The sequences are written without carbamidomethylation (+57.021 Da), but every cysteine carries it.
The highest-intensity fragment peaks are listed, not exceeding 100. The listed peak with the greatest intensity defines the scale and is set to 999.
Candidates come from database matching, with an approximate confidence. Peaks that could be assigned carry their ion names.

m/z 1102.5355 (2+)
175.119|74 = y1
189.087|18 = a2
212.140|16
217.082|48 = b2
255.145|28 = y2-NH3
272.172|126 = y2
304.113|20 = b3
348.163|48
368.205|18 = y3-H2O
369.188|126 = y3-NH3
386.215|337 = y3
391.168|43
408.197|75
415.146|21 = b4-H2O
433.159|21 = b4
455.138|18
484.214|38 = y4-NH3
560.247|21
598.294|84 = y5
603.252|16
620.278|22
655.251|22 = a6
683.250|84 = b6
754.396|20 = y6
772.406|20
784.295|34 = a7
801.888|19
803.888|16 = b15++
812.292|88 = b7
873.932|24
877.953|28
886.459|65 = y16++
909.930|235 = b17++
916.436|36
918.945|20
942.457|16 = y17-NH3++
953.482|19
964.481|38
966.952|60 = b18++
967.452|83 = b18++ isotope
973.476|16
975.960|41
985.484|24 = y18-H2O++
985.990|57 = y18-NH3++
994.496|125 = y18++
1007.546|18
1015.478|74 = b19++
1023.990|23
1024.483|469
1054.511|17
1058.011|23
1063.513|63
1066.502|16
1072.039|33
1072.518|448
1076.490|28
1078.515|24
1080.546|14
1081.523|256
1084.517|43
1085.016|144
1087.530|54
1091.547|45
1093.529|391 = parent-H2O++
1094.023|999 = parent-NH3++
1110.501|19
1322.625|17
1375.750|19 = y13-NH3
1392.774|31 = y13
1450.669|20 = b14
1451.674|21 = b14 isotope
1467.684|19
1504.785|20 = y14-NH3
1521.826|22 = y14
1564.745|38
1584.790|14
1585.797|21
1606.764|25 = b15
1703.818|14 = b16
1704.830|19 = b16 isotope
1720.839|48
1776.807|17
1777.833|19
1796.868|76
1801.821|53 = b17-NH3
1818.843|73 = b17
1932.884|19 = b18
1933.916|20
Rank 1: SESEVEEAAAIIAQRPDNPR, carrying a sodium ion in place of a proton (+21.982 Da) at an undetermined site, 90%
Protein's organism: Homo sapiens

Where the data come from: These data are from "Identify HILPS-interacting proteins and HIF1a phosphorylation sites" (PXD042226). Source organism: Homo sapiens. Sample details: material: in vitro kinase reaction (recombinant GST-HIF1a); treatment: kinase: PLK1 T210D (active). The enzyme used for digestion was trypsin. Spectra from Q Exactive, fragmentation method HCD.